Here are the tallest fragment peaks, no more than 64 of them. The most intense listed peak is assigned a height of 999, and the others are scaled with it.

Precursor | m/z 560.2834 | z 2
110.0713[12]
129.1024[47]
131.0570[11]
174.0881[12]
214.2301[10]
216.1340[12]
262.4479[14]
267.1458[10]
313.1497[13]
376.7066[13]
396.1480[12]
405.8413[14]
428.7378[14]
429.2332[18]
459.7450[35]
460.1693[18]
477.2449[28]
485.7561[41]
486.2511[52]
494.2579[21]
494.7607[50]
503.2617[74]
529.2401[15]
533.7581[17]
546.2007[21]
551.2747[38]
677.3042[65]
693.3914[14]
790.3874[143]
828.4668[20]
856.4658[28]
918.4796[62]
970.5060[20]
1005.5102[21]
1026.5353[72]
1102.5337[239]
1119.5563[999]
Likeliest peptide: NSKLRQENM, probability 0.99
Modified residues: none
Share of listed intensity explained: 71%
Bonds covered: 6 of 8
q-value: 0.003
Identified fragments:
174.0881 → a2
313.1497 → b3-NH3
428.7378 → b7++
459.7450 → y7++
477.2449 → b8-NH3++
485.7561 → b8++
494.2579 → y8-H2O++
503.2617 → y8++
551.2747 → precursor-H2O++
677.3042 → y5
790.3874 → y6
828.4668 → a7
856.4658 → b7
918.4796 → y7
970.5060 → b8
1005.5102 → y8
1119.5563 → precursor

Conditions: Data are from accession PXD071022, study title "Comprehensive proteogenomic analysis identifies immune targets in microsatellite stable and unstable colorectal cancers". The sample under study is from Homo sapiens. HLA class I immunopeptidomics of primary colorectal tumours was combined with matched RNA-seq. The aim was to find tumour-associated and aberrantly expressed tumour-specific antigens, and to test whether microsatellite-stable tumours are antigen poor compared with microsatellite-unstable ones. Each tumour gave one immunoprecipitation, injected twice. The sample: material: primary tumor tissue (colon); clinical group: colorectal signet ring cell carcinoma; extract: HLA class I peptides (W6/32 immunoprecipitation). Was there a digestion step? No, the peptides were measured without protease treatment. Spectra from Orbitrap Ascend.